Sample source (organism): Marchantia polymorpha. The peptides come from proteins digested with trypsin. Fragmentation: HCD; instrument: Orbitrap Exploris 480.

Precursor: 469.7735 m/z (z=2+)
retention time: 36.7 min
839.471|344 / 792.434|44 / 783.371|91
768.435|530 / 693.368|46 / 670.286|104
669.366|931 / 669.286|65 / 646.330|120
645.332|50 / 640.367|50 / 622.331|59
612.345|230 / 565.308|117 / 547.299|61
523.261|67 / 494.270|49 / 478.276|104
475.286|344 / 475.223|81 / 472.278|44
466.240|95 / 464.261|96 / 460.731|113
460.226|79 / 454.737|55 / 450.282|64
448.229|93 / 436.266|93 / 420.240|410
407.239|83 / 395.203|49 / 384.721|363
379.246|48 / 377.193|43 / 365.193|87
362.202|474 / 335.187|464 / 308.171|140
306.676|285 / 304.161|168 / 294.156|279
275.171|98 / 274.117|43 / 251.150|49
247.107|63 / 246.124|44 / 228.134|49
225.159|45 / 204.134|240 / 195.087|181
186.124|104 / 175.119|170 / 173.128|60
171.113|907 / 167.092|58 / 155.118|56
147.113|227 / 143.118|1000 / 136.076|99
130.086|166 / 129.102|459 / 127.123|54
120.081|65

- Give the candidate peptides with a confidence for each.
  1) VAVGHISAGK: 99%

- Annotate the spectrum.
  129.102 y1-H2O, 130.086 y1-NH3, 143.118 a2, 147.113 y1, 167.092 int. GH-CO, 171.113 b2, 186.124 y2-H2O, 195.087 int. GH, 204.134 y2, 228.134 int. AVG, 251.150 int. HI, 275.171 y3, 294.156 int. VGH, 306.676 y6++, 308.171 int. GHI, 335.187 y7++, 362.202 y4, 365.193 int. AVGH, 384.721 y8++, 395.203 int. GHIS, 407.239 int. VGHI, 420.240 y9++, 436.266 a5, 464.261 b5, 475.286 y5, 612.345 y6, 669.366 y7, 768.435 y8, 792.434 b9, 839.471 y9

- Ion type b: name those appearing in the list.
  b2, b5 and b9.